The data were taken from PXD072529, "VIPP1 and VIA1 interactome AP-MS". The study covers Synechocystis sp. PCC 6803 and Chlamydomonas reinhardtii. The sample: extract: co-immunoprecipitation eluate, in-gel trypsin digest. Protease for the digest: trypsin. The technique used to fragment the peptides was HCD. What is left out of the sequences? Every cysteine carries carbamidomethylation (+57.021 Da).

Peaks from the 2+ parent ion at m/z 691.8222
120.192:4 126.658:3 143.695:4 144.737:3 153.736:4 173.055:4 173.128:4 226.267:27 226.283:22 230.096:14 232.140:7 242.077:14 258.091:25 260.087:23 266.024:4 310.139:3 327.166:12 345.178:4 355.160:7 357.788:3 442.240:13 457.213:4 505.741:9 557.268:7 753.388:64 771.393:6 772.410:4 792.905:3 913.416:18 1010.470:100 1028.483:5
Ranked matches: {"GDSLPCPVDLN[Ammonia-loss]GR": "likely, 75%"}
Assigned peaks: b2 (173.055); int PC-CO (230.096); y2 (232.140); b3-H2O (242.077); int PC (258.091); b3 (260.087); b4-H2O (355.160); y4 (442.240); y8^2 (457.213); y9^2 (505.741); y5 (557.268); y7 (753.388); y8 (913.416); y9 (1010.470)